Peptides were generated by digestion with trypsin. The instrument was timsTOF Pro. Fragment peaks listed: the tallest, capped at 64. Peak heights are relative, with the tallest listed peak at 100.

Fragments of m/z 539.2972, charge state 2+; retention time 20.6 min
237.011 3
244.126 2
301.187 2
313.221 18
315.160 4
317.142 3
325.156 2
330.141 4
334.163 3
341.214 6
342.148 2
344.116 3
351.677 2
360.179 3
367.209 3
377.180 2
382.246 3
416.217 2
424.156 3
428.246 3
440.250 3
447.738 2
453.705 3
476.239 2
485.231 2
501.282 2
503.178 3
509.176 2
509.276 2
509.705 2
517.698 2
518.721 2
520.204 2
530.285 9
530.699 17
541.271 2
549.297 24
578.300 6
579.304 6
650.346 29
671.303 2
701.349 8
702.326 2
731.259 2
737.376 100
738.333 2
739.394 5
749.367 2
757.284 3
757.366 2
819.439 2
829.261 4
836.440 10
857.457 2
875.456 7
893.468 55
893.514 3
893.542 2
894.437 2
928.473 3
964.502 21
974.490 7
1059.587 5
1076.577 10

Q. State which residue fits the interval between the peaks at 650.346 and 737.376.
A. Measured gap 87.030 versus residue mass 87.032: a match to serine (S).

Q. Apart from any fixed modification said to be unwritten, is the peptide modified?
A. The answer is no.

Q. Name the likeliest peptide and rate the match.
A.
* LAGVSTSTVSR [firm, 99%]

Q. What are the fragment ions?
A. 737.376 y7, 893.468 y9, 650.346 y6, 549.297 y5, 964.502 y10, 313.221 a4, 836.440 y8, 530.285 prec-H2O^2, 875.456 y9-H2O, 341.214 b4, 428.246 b5, 244.126 internal-GVS